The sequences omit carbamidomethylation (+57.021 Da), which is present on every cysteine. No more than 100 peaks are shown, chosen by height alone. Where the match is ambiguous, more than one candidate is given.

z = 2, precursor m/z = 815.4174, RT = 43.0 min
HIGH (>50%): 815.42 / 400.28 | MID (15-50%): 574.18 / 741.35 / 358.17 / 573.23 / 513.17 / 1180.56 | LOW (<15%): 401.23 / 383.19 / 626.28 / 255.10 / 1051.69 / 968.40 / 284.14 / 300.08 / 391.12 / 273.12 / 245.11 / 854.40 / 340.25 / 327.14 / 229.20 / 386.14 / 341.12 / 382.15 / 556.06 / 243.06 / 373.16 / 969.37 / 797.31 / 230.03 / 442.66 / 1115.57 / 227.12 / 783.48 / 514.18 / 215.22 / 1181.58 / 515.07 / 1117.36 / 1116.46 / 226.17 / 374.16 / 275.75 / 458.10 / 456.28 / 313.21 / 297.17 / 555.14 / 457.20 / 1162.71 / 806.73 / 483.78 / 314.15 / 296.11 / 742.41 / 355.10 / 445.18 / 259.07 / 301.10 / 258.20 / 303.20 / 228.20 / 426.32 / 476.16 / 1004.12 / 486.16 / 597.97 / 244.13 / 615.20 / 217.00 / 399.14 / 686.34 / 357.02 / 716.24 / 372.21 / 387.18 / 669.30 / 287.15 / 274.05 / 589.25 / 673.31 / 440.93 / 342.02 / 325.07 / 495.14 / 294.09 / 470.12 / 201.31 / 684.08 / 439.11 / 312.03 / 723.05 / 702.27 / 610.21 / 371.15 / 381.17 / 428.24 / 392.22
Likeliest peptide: AGSGIEM[+15.9949]NLDLIPQR [firm, 99%]
Modifications: oxidation on M7
Elemental formula: C68H116N20O24S
Monoisotopic mass: 1628.8192 Da
Mass error: +0.6 ppm
Share of listed intensity explained: 36%
Source protein: Phosphoribosylformylglycinamidine synthase subunit PurL (purL, P12042)
Protein's organism: Bacillus subtilis
Observed mass: 1628.820 Da
Peak annotations: 400.28 = y3, 741.35 = y6, 358.17 = a5, 513.17 = y4, 401.23 = y3 M+1, 383.19 = y3-NH3, 626.28 = y5, 255.10 = b4-H2O, 968.40 = y8, 273.12 = b4, 245.11 = a4, 854.40 = y7, 386.14 = b5, 382.15 = y3-H2O, 969.37 = y8 M+1, 1115.57 = y9, 514.18 = y4 M+1, 1117.36 = b11, 1116.46 = y9 M+1, 742.41 = y6 M+1, 303.20 = y2

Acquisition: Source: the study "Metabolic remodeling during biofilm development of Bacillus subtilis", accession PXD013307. The sample was sourced from Bacillus subtilis subsp. subtilis NCIB 3610 = ATCC 6051 = DSM 10. Sample conditions: strain: NCIB 3610; material: pellicle biofilm cells; time: 28 h. The proteins were cleaved with trypsin. Ions fragmented via HCD. MS2 resolution: low (0.5 m/z tolerance).